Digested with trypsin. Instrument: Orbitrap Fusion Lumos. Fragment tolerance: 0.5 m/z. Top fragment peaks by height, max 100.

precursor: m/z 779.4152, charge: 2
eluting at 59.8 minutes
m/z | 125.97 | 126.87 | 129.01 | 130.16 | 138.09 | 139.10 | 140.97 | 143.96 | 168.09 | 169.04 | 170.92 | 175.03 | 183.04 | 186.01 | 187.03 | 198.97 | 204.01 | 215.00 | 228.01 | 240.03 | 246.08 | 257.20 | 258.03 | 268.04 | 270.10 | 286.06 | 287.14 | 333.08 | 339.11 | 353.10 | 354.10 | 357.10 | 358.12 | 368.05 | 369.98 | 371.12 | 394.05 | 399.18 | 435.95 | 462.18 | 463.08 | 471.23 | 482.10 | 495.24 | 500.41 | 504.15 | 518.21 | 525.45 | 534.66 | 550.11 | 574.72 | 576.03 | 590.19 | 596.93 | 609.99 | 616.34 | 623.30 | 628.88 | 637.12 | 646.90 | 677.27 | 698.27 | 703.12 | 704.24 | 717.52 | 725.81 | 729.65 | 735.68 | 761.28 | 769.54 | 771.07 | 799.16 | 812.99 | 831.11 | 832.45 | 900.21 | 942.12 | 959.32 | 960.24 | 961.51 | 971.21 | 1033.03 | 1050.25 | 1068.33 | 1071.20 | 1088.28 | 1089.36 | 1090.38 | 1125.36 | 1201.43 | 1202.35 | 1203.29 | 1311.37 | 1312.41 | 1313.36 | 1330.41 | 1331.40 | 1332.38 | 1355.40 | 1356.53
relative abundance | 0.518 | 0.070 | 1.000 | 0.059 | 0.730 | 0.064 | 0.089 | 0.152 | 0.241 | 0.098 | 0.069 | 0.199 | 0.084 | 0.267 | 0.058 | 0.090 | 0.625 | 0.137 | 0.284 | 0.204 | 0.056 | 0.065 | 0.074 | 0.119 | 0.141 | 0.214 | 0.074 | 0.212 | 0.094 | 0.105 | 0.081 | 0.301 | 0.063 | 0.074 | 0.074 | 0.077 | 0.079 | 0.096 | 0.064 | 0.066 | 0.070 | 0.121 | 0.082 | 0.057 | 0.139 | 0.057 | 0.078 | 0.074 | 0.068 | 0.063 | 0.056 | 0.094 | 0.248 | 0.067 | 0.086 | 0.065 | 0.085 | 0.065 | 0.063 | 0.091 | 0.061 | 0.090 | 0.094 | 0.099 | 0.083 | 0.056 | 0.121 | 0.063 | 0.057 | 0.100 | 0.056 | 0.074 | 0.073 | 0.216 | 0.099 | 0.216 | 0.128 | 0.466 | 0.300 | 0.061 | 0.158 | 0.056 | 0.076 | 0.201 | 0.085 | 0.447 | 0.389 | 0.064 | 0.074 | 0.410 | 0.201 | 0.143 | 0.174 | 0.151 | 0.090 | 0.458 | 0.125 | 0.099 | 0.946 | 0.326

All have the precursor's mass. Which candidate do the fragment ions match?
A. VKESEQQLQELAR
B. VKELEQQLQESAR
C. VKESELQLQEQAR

VKELEQQLQESAR (B). Count the b and y ions that match: 10 for A, 15 for B and 8 for C.

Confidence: 99%
Annotation:
m/z 959.32: y8
m/z 1330.41: y11
m/z 1088.28: y9
m/z 1201.43: y10
m/z 1089.36: y9 iso1
m/z 357.10: b3
m/z 960.24: y8 iso1
m/z 228.01: b2
m/z 590.19: y5
m/z 333.08: y3
m/z 1202.35: y10 iso1
m/z 175.03: y1
m/z 1331.40: y11 iso1
m/z 729.65: y12++
m/z 471.23: y8-H2O++
m/z 703.12: y6
m/z 339.11: b3-H2O
m/z 462.18: y4
m/z 358.12: b3 iso1
m/z 246.08: y2